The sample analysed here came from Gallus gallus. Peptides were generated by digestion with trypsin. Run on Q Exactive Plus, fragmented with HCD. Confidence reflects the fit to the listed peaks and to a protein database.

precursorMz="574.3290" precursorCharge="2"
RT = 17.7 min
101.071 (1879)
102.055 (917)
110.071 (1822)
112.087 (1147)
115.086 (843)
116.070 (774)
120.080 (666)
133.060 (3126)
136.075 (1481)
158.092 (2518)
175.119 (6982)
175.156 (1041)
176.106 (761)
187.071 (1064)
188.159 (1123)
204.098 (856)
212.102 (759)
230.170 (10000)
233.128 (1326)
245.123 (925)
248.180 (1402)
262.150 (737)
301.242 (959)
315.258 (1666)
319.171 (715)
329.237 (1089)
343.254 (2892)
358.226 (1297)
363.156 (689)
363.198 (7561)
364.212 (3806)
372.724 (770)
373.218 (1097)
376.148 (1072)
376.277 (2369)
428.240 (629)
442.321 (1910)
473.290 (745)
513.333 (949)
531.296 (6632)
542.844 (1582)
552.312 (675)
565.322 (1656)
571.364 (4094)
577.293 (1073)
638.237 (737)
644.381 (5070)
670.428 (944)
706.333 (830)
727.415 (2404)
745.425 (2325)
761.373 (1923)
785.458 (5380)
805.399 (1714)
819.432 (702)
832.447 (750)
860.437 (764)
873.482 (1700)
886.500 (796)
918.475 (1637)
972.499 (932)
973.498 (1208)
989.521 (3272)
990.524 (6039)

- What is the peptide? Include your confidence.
  (tmt)-LVEVDTSR, 0.99

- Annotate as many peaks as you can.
  whole tag (230.170), y3 (363.198), y1 (175.119), b5 (785.458), b3 (571.364), b1 (343.254), y1-NH3 (158.092), b2 (442.321), y7 (805.399), a1 (315.258), precursor-H2O(2+) (565.322), imm R-NH3 (112.087), y5 (577.293), b4 (670.428), y2-NH3 (245.123), imm E (102.055), y6 (706.333), b6 (886.500), y2 (262.150)

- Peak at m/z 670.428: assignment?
  At m/z 670.428 the ion is b4, which denotes the first 4 residues (LVEV), charge 1+.

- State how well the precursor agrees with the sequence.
  theoretical_mz=574.3296; error=-1.1 ppm.

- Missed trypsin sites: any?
  The peptide contains none.